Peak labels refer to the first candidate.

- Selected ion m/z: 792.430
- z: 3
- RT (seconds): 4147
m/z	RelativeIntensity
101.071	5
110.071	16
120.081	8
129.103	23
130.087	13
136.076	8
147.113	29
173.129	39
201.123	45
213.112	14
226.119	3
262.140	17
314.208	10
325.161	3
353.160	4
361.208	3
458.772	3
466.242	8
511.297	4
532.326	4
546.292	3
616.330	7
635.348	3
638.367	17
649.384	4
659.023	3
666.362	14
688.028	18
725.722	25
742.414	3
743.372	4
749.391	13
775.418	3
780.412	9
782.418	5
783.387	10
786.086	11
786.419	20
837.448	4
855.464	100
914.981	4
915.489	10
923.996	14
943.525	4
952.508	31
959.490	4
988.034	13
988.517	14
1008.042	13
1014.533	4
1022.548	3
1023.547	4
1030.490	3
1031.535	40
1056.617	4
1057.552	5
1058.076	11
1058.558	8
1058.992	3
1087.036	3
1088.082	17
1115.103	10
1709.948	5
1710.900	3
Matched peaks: [(101.071, "Imm-Q"), (110.071, "Imm-H"), (129.103, "y1-H2O"), (130.087, "y1-NH3"), (147.113, "y1"), (173.129, "a2"), (201.123, "b2"), (262.140, "y2"), (314.208, "b3"), (353.160, "int. SAGH"), (361.208, "y3"), (466.242, "b10-H2O++"), (511.297, "b6-H2O"), (546.292, "y5"), (638.367, "a7"), (649.384, "y11++"), (666.362, "b7"), (688.028, "y19+++"), (725.722, "y20+++"), (742.414, "y13++"), (786.419, "parent-H2O+++"), (855.464, "y15++"), (914.981, "y16-H2O++"), (915.489, "b17++"), (923.996, "y16++"), (943.525, "y8"), (952.508, "y17++"), (988.034, "y18++"), (1008.042, "b19++"), (1022.548, "y19-H2O++"), (1031.535, "y19++"), (1056.617, "y9"), (1088.082, "y20++"), (1115.103, "b21++"), (1709.948, "y15")]
Sequence: SLLSAGHPEGEQIIRLQGQVDK
Probability: 0.99
Formula: C102H171N31O34
Explained intensity: 77%
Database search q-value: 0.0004
From protein: Spectrin beta chain, erythrocytic (Sptb, P15508)
Position in protein: 1641-1662
Neutral mass: 2374.268 Da
Specificity: one end was not made by the enzyme

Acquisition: This sample is of Mus musculus origin. Sample details: strain: C57BL/10J; extract: SDS lysate, MED FASP LysC and trypsin digest. The protein sample was treated with trypsin for digestion. The measurements used Q Exactive HF as the mass spectrometer and HCD for fragmentation.